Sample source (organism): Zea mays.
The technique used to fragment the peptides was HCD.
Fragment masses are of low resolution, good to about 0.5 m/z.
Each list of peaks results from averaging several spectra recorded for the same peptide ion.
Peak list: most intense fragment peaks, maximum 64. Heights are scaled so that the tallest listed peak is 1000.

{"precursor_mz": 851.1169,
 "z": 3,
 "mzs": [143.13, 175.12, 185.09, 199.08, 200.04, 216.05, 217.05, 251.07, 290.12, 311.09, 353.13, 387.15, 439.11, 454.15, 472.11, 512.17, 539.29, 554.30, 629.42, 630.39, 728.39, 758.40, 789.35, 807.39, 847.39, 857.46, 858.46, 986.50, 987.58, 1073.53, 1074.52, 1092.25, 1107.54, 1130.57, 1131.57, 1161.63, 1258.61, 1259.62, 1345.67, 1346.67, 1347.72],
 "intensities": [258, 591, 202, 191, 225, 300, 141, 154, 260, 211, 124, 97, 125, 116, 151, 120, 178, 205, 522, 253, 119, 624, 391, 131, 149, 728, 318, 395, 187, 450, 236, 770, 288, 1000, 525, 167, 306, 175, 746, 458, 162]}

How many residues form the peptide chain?
Number of residues: 24.

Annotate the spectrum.
| m/z | ion |
|---|---|
| 143.13 | a2 |
| 175.12 | y1 |
| 290.12 | y2 |
| 554.30 | b6 |
| 629.42 | y5 |
| 630.39 | y5 isotope |
| 758.40 | y6 |
| 847.39 | b9-NH3 |
| 857.46 | y7 |
| 858.46 | y7 isotope |
| 986.50 | y8 |
| 987.58 | y8 isotope |
| 1073.53 | y9 |
| 1074.52 | y9 isotope |
| 1107.54 | b11 |
| 1130.57 | y10 |
| 1258.61 | y11 |
| 1259.62 | y11 isotope |
| 1345.67 | y12 |
| 1346.67 | y12 isotope |

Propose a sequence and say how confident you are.
GLLVNGNPVNEVSQGSEVEILLDR
Confidence: 99%

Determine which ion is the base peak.
What appears at m/z 1130.57 is y10, namely the last 10 residues (GSEVEILLDR), charge 1+.